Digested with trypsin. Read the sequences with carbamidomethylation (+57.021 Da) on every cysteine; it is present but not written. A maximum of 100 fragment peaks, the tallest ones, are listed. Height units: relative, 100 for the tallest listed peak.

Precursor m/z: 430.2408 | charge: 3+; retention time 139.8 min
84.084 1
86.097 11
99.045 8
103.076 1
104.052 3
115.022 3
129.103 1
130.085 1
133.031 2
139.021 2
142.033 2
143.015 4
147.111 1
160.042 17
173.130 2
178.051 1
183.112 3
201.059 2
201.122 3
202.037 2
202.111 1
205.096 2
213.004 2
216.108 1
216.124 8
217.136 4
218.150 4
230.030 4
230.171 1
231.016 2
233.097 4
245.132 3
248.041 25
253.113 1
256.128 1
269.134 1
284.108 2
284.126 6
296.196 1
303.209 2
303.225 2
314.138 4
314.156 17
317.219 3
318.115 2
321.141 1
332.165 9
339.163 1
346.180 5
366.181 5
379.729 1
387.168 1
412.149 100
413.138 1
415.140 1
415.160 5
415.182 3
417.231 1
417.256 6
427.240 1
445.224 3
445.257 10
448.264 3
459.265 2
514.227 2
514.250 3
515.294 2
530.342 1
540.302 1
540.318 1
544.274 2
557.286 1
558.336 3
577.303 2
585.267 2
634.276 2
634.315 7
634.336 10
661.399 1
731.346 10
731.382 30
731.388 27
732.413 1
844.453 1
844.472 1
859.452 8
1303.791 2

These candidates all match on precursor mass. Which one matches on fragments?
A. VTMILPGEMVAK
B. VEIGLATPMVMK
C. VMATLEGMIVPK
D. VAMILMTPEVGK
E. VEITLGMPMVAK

Option A. Series b and y, matched ions: 13 for A, 1 for B, 1 for C, 2 for D and 4 for E.

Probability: 99%
Peak annotations:
147.111	y1
218.150	y2
317.219	y3
448.264	y4
577.303	y5
634.315	y6
731.382	y7
366.181	y7++
844.453	y8
201.122	b2
332.165	b3
445.257	b4
558.336	b5
129.103	y1-H2O
130.085	y1-NH3
216.124	y4-NH3++
183.112	b2-H2O
314.156	b3-H2O
427.240	b4-H2O
540.318	b5-H2O
173.130	a2
417.256	a4
530.342	a5
284.126	int(PGE)
318.115	int(GEM)
346.180	int(TMI)
415.160	int(PGEM)
459.265	int(TMIL)
514.227	int(PGEMV)
585.267	int(PGEMVA)
86.097	immonium L/I
104.052	immonium M